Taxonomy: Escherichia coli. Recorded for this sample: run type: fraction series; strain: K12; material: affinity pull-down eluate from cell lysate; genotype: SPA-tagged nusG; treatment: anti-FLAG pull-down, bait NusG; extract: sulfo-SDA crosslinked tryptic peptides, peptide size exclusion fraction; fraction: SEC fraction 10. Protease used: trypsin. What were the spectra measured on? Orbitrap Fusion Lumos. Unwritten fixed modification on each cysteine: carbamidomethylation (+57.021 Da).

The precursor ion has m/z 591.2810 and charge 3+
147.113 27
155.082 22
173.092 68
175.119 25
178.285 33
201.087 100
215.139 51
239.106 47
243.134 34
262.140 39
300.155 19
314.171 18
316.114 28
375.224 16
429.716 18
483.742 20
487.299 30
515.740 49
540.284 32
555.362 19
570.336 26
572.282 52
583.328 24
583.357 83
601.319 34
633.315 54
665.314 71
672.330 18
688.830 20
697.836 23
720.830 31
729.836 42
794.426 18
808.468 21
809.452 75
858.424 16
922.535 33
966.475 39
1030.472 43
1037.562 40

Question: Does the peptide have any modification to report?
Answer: Yes. The peptide carries the following: oxidation on M12.

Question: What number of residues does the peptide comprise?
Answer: The peptide has 17 residues.

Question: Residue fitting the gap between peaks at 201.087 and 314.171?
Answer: Peak-to-peak difference 113.084; matches leucine or isoleucine (L/I), residue mass 113.084.

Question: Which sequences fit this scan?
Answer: AEIEGEIGDSHM[Oxidation]GLAAR (99%)

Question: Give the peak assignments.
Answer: 175.119 is y(1); 487.299 is y(5); 858.424 is y(8); 429.716 is y(8)^2+; 1030.472 is y(10); 515.740 is y(10)^2+; 572.282 is y(11)^2+; 665.314 is y(13)^2+; 729.836 is y(14)^2+; 201.087 is b(2); 314.171 is b(3); 570.336 is y(6)-CH4SO; 794.426 is y(8)-CH4SO; 966.475 is y(10)-CH4SO; 483.742 is y(10)-CH4SO^2+; 540.284 is y(11)-CH4SO^2+; 633.315 is y(13)-CH4SO^2+; 697.836 is y(14)-CH4SO^2+; 720.830 is y(14)-H2O^2+; 173.092 is a(2); 300.155 is IEG internal; 316.114 is EGE internal